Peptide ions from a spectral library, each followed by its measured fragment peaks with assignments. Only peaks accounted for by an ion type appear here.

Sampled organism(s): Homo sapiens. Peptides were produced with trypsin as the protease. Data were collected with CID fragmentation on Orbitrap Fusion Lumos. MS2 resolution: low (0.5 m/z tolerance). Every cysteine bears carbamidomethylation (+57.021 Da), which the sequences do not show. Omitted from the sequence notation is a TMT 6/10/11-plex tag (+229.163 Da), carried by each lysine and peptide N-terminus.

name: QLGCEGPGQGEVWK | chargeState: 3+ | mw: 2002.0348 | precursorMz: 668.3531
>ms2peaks
358.17 6 b1; 376.37 46 y1; 377.36 8 y1 iso1; 471.35 8 b2; 506.01 6 b8-H2O++;
515.00 12 b8++; 562.36 100 y2; 563.38 47 y2 iso1; 565.64 16 y8++; 569.70 7 b9-H2O++;
579.10 34 b9++; 594.11 14 y9++; 607.65 32 b10++; 661.48 22 y3; 662.63 28 prec-H2O+++;
688.39 10 b4; 721.77 100 b12++; 790.49 7 y4; 817.47 23 b5; 847.56 17 y5;
874.48 29 b6
Confidence in the match: 99%

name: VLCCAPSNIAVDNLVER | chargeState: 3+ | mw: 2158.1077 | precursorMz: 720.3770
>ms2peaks
304.21 4 y2; 403.28 4 y3; 442.36 2 b2; 566.56 3 b8++; 623.24 100 b9++;
630.43 4 y5; 658.75 28 b10++; 664.23 22 y12++; 708.23 8 b11++; 745.48 13 y6;
746.48 8 y6 iso1; 762.47 2 b4; 833.51 19 b5; 834.50 13 b5 iso1; 844.54 12 y7;
878.97 3 b14++; 898.53 2 y8-NH3; 915.60 25 y8; 1326.78 2 y12
Confidence in the match: 99%

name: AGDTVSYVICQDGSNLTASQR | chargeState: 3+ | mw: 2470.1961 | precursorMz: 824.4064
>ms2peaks
390.27 35 y3; 461.29 26 y4; 562.38 28 y5; 673.50 12 b5; 675.50 12 y6;
760.54 8 b6; 923.54 16 b7; 933.52 11 y9; 955.59 100 b16++; 997.06 15 b17-H2O++;
1006.06 29 b17++; 1022.63 30 b8; 1023.75 12 b8 iso1; 1032.65 68 b18-H2O++; 1085.22 9 b19++;
1135.74 39 b9
Confidence in the match: 99%

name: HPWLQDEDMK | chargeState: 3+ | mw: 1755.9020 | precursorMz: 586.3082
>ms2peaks
311.75 17 y3++; 325.79 26 b3++; 367.27 43 b1; 368.30 8 b1 iso1; 376.31 56 y1;
382.30 34 b4++; 446.32 64 b5++ or b2-H2O; 488.87 22 y6-H2O++; 497.78 20 y6++; 503.87 62 b6++;
507.40 50 y2; 554.40 55 y7++; 559.55 7 b7-H2O++; 568.44 84 b7++; 580.40 25 prec-H2O+++;
622.41 62 y3; 625.92 100 b8++; 650.40 28 b3; 691.33 21 b9++; 695.95 53 y9++;
733.43 9 y4-H2O; 751.50 30 y4; 763.52 40 b4; 866.46 56 y5; 891.59 9 b5;
994.53 15 y6
Confidence in the match: 99%

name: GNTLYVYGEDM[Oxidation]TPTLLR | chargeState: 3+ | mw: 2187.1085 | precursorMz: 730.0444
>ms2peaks
288.26 19 y2; 389.98 18 b5++; 520.85 15 b7++; 566.08 29 y10-H2O++; 575.08 31 y10++;
599.48 78 y5; 600.45 36 y5 iso1; 615.46 45 b4; 656.30 18 y11++; 700.54 33 y6;
778.52 63 b5; 779.53 34 b5 iso1; 795.82 62 b12++; 847.59 15 y7; 877.62 100 b6;
878.61 68 b6 iso1; 962.59 18 y8; 1040.64 42 b7; 1131.66 16 y10-NH3; 1148.63 24 y10
Confidence in the match: 99%